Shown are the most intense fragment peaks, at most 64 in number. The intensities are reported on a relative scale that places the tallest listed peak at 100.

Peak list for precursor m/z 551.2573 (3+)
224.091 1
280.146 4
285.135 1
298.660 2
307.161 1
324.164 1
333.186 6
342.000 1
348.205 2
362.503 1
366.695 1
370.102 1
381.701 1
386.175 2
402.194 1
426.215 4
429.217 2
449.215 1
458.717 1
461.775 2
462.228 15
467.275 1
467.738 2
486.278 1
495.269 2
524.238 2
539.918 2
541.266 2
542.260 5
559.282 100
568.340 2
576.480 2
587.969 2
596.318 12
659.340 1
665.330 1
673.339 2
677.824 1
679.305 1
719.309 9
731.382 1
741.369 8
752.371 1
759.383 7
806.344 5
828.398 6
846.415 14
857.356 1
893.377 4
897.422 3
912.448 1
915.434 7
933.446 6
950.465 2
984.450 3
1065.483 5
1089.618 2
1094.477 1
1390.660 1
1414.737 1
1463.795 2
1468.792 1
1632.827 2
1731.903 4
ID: PLHFTYSSC[Carbamidomethyl]PEASR
Match confidence: confident, 99%
Alternatives: n/a
Mods: carbamidomethylation on C9
Mass error: +2.4 ppm
Protein: Ubiquitin-protein ligase E3C (Ube3c, Q80U95)
Position in protein: 244-257
Taxon: Mus musculus
Observed mass: 1650.750 Da
Stretches of unproven order: P1-H3, A12-R14
Matched peaks:
y5 559.282
y4 462.228
b7 846.415
b5 596.318
y6 719.309
b6-H2O 741.369
b8-H2O 915.434
b6 759.383
b7-H2O 828.398
y3 333.186
b8 933.446
y7 806.344
y5-NH3 542.260
y5++ 280.146
y8 893.377
b3 348.205
b5++ 298.660
b4 495.269
y5-H2O 541.266
a4 467.275
internal HF 285.135
a6 731.382

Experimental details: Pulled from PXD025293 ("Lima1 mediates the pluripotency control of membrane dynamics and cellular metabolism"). The specimen is from Mus musculus. Recorded for this sample: treatment: proximity-dependent biotinylation of Lima1 interactors; extract: anti-biotin antibody enrichment of biotinylated peptides. Digestion: trypsin. Recorded on timsTOF Pro. Peaks come from MaxQuant's processed lists, in which most multiply charged fragments are given as 1+.